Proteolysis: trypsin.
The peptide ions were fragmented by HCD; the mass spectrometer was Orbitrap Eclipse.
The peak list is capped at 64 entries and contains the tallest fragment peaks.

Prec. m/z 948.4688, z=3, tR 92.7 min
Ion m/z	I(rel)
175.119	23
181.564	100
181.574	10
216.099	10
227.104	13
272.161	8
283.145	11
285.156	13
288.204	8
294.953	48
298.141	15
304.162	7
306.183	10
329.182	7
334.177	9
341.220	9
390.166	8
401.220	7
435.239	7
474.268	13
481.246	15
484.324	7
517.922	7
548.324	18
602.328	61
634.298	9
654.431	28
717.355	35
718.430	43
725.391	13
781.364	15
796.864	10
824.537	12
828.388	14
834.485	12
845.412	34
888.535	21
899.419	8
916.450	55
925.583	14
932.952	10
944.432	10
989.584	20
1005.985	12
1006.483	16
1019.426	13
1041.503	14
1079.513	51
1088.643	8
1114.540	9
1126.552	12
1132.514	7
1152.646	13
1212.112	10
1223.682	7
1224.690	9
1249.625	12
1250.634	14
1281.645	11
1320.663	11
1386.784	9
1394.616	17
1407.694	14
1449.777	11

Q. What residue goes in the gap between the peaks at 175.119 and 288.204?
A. Measured gap 113.085 versus residue mass 113.084: a match to leucine or isoleucine (L/I).

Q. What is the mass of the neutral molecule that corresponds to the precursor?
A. A neutral mass of 2842.385 Da follows from (m/z − 1.00728) × 3.

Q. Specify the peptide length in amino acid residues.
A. Its length is 25 residues.

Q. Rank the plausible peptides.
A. NTGIDSQTSDIFDPEAYTK(+42.01)GIIM(+15.99)LR, 0.99

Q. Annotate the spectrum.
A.
y_1 175.119
b_2 216.099
internal TGI 272.161
y_2 288.204
internal PEA 298.141
internal TK(+42.01)G 329.182
internal K(+42.01)GI 341.220
y_3 435.239
y_4-CH4SO 484.324
y_4 548.324
y_6-CH4SO 654.431
y_6 718.430
y_12²⁺ 725.391
y_7-CH4SO 824.537
y_7 888.535
y_8-CH4SO 925.583
y_8 989.584
b_10 1019.426
y_9-CH4SO 1088.643
b_11 1132.514
y_9 1152.646
y_10 1223.682
y_10+i 1224.690
b_13 1394.616
y_12 1449.777

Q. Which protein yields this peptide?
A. Protein TMA108 (TMA108, P40462), residues 407 to 431.